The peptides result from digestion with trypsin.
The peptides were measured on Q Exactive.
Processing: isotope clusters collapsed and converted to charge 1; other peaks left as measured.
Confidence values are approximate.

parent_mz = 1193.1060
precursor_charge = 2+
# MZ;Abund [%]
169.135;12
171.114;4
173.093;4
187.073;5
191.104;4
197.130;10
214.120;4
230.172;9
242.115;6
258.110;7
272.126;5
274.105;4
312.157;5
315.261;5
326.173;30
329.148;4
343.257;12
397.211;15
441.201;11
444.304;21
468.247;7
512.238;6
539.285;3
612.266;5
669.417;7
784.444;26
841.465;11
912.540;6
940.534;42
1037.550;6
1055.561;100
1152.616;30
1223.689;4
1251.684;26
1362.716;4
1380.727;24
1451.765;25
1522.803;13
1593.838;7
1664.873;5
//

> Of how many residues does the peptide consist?
It contains 23 residues.

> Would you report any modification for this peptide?
Yes. On the peptide: a TMT 6/10/11-plex tag on the N-terminus.

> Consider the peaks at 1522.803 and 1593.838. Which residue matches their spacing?
The gap amounts to 71.035; the matching residue is alanine (A) at residue mass 71.037.

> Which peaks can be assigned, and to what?
191.104 [y2], 343.257 [b1], 444.304 [b2], 669.417 [b4], 784.444 [b5], 841.465 [b6], 940.534 [b7], 1055.561 [b8], 1152.616 [b9], 1251.684 [b10], 1380.727 [b11], 1451.765 [b12], 1522.803 [b13], 1593.838 [b14], 1664.873 [b15], 173.093 [y2-H2O], 1037.550 [b8-H2O], 1362.716 [b11-H2O], 315.261 [a1], 912.540 [a7], 1223.689 [a10], 169.135 [int. PV-CO], 171.114 [int. AV], 187.073 [int. GE], 197.130 [int. PV], 214.120 [int. AAA], 258.110 [int. AGE], 272.126 [int. DGV], 274.105 [int. GES], 312.157 [int. VDP], 326.173 [int. PVE], 397.211 [int. PVEA], 441.201 [int. DPVE], 468.247 [int. PVEAA], 539.285 [int. PVEAAA], 612.266 [int. PQDGVD], 230.172 [cleaved tag]

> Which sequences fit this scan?
[TMT6plex]-ITPQDGVDPVEAAAAVAGESSTA
Match probability: 99%

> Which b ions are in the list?
b1, b2, b4, b5, b6, b7, b8, b9, b10, b11, b12, b13, b14 and b15.

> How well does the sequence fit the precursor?
Since the calculated m/z is 1193.1028, the error works out to +2.7 ppm.